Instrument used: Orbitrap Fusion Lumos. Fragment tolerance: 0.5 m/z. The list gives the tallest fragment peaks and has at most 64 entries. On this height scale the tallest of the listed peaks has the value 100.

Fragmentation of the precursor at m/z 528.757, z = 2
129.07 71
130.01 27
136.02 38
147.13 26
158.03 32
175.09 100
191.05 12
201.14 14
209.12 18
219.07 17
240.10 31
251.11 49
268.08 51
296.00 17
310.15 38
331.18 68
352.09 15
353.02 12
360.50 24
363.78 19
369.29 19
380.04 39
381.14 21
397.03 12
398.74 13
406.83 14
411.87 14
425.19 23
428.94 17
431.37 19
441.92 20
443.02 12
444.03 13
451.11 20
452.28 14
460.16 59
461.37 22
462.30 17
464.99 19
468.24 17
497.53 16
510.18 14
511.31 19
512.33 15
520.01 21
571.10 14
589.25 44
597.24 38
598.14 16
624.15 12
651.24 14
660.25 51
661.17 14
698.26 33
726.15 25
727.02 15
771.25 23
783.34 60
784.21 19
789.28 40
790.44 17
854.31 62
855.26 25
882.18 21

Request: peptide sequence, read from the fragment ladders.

The precursor at m/z 528.757 with charge 2+ has a neutral mass of 1055.499 Da.

Reading from the C-terminal end, the y series starts at water plus a proton (19.018):
y1 175.09: +156.07 = R
y ion 331.18: +156.09 = tentatively R, or G + V, order unknown
y ion 460.16: +128.98 = E
y ion 589.25: +129.09 = E
y ion 660.25: +71.00 = A
y ion 789.28: +129.03 = E
Step from the last y ion to MH+: 267.23 = an unassigned stretch

Starting from a proton (1.007), the b series reads from the N-terminus:
b ion 268.08: +267.07 = an unassigned stretch
b ion 397.03: +128.95 = E
b ion 468.24: +71.21 = A
b ion 597.24: +129.00 = E
b ion 783.34: +186.10 = tentatively W, or A + D, or E + G, or S + V, order unknown
End of the b ladder to MH+ - H2O: 255.16 = tentatively R + V, order unknown

Between the cleavages of b 783.34 and y 331.18, by the precursor mass: 57.01 = G
Between the cleavages of b 783.34 and y 175.09, by the precursor mass: 99.08 = V

Partial sequence: (267.07 Da)EAEEGVR.

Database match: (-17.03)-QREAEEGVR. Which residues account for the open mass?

- (-17.03)-QR: calculated 267.133, observed 267.07
The peptide's calculated mass is 1055.500 Da.

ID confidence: 99%
Labelled peaks: y1 175.09, a2 240.10, b2-NH3 251.11, b2 268.08, y3 331.18, b3-NH3 380.04, b3 397.03, b4-NH3 451.11, y4 460.16, b4 468.24, y5 589.25, b5 597.24, b5 isotope 598.14, y6 660.25, y6 isotope 661.17, b7 783.34, b7 isotope 784.21, y7 789.28, y7 isotope 790.44